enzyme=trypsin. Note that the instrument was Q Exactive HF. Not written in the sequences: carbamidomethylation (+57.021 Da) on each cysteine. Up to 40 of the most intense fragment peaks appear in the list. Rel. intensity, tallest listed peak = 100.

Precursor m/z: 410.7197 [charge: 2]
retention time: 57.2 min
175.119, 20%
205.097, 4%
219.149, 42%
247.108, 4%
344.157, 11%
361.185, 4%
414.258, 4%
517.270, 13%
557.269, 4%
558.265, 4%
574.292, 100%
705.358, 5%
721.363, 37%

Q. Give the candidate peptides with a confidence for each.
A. VFGGVGER
Match confidence: confident, 99%

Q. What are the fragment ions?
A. y1 at 175.119; internal-FG at 205.097; a2 at 219.149; y3-NH3 at 344.157; b4 at 361.185; b6 at 517.270; y6-NH3 at 557.269; y6 at 574.292; y7 at 721.363